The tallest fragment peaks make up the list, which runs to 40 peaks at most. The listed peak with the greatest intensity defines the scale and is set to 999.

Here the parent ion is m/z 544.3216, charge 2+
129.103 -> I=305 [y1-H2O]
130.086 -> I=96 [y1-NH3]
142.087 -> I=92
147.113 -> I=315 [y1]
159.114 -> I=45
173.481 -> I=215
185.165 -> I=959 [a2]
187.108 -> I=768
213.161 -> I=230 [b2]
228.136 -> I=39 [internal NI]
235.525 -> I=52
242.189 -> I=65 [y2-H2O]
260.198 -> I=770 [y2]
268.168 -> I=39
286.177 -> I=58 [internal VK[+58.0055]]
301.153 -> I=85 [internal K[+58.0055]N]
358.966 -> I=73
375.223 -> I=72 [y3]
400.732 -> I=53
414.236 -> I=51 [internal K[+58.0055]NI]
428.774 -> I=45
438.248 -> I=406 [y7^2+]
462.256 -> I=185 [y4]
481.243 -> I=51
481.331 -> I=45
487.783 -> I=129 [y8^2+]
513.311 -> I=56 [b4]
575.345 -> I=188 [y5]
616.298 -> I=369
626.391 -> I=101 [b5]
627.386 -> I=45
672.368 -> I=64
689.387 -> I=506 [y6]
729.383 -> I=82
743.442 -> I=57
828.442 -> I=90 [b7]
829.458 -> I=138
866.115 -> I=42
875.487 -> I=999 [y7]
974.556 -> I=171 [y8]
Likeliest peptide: LVK[+58.0055]NISDLK
Match confidence: moderate

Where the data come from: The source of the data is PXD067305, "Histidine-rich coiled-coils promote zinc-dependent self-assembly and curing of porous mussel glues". Sample: Mytilus edulis. The sample was digested using trypsin. The peptides were measured on Orbitrap Fusion.